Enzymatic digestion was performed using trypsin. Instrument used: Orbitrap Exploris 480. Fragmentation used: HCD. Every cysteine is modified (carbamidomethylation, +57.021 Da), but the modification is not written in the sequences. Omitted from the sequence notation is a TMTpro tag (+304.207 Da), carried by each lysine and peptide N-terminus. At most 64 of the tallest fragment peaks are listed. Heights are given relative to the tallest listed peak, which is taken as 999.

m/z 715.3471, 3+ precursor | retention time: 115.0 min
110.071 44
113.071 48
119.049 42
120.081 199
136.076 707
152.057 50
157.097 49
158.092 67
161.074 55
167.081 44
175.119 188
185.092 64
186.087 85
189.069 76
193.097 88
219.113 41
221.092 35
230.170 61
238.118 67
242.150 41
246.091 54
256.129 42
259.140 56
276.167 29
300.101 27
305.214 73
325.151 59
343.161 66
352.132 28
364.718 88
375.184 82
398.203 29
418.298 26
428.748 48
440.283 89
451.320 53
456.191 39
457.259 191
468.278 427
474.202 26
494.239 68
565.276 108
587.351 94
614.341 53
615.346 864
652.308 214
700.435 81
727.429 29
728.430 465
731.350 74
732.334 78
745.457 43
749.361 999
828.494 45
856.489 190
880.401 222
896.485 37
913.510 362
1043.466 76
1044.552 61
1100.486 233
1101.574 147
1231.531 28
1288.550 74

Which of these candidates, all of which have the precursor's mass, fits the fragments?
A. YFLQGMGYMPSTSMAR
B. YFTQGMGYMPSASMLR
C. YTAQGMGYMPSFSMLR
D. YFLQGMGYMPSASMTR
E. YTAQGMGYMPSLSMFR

The answer is D. b and y ions matched: 17 for A, 3 for B, 2 for C, 19 for D and 2 for E.

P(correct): 99%
Fragment ions: {"175.119": "y1+", "276.167": "y2+", "494.239": "y4+", "565.276": "y5+", "652.308": "y6+", "749.361": "y7+", "375.184": "y7++", "880.401": "y8+", "1043.466": "y9+", "1100.486": "y10+", "1231.531": "y11+", "1288.550": "y12+", "468.278": "b1+", "615.346": "b2+", "728.430": "b3+", "856.489": "b4+", "913.510": "b5+", "1044.552": "b6+", "1101.574": "b7+", "158.092": "y1-NH3+", "259.140": "y2-NH3+", "731.350": "y7-H2O+", "732.334": "y7-NH3+", "896.485": "b5-NH3+", "440.283": "a1+", "587.351": "a2+", "700.435": "a3+", "828.494": "a4+", "157.097": "int(PS-CO)", "161.074": "int(GM-CO)", "167.081": "int(PS-H2O)", "185.092": "int(PS)", "186.087": "int(QG)", "189.069": "int(GM)", "193.097": "int(GY-CO)", "221.092": "int(GY)", "238.118": "int(PSA-H2O)", "242.150": "int(LQ)", "246.091": "int(GMG)", "256.129": "int(PSA)", "343.161": "int(PSAS)", "352.132": "int(MGY)", "474.202": "int(PSASM)", "120.081": "immonium F", "136.076": "immonium Y", "305.214": "cleaved tag"}